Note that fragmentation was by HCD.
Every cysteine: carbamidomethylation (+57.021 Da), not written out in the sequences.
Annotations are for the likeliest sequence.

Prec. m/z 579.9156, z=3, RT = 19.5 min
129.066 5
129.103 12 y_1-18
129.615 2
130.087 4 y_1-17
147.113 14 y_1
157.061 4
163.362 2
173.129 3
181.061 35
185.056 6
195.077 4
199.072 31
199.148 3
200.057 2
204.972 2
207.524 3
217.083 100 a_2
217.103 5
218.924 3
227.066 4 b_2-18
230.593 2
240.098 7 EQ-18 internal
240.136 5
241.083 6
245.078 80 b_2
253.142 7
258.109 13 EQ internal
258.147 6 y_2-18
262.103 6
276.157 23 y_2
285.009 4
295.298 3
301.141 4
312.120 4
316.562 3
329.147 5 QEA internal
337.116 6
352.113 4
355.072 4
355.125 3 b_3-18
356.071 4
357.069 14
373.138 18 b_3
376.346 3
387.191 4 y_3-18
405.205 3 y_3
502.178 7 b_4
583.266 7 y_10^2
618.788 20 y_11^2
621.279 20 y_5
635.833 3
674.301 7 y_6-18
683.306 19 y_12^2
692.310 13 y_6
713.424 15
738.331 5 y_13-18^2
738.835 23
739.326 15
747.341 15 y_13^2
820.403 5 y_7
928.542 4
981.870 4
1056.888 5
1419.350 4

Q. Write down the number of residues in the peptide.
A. Number of residues: 15.

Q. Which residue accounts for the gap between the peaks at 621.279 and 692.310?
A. It works out to 71.031, which fits alanine (A) (residue mass 71.037).

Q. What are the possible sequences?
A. DEQEASEEKASEEEK - near certain, 99%